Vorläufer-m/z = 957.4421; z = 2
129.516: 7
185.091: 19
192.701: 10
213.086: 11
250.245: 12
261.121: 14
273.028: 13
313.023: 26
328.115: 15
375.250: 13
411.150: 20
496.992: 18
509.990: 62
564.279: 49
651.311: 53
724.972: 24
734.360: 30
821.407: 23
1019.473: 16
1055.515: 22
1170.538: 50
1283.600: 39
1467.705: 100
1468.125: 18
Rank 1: EDTTPSLDFSGLSPYER, 0.90
Theoretical neutral mass: 1912.8691 Da | Explained intensity: 56% | Backbone bonds with an ion: 6 of 16 | Protein: WD repeat-containing protein 76 (WDR76, Q9H967) | Species: Homo sapiens | Neutral mass: 1912.870 Da
Marked peaks:
m/z 564.279: y4
m/z 651.311: y5
m/z 821.407: y7
m/z 1055.515: y9
m/z 1170.538: y10
m/z 1467.705: y13
m/z 734.360: y13^2
m/z 328.115: b3-18
m/z 185.091: PS internal
m/z 261.121: PY internal

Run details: Sample origin: Homo sapiens. Which fragmentation method? HCD.